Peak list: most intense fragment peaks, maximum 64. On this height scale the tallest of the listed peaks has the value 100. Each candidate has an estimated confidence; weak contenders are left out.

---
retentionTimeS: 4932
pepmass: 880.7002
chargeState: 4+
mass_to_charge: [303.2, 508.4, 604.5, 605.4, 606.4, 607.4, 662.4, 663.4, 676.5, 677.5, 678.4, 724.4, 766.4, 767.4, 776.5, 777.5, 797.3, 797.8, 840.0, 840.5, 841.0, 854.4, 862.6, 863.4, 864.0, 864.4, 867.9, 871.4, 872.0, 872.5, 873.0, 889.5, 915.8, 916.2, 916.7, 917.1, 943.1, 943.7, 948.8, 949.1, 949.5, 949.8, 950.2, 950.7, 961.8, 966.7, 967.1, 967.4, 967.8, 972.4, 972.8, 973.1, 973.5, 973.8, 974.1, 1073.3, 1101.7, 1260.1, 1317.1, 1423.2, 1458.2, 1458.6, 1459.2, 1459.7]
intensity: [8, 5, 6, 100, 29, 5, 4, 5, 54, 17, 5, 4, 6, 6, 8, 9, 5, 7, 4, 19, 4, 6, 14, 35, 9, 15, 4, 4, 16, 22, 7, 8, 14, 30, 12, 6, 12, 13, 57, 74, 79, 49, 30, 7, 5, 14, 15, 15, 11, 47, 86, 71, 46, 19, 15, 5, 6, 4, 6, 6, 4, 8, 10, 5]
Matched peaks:
ion	m/z
y3	605.4
b23+++	949.1
y16++	973.1
y4	676.5
b22+++	916.2
y3 iso1	606.4
y6-NH3	872.5
b20+++	840.5
y4 iso1	677.5
b24++	1458.6
y6	889.5
y3++	303.2
y2	508.4
Assignment: NHK[iTRAQ8plex]EEM[Oxidation]SQLTGQNSGDVNVEINVAPGK[iTRAQ8plex]
Probability correct: 0.80
Precursor neutral mass: 3518.772 Da

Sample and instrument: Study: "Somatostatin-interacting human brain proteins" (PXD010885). The biological source of the sample is Homo sapiens. Experimental condition: material: brain frontal lobe extract; clinical group: non-dementia postmortem; extract: streptavidin affinity capture eluate with biotinylated somatostatin peptide baits; mixed baits: SST28, SST14, SST14Δ7–10 control. The protease here was trypsin. Which instrument and fragmentation? Orbitrap Fusion ETD and CID. MS2 resolution: low (0.5 m/z tolerance).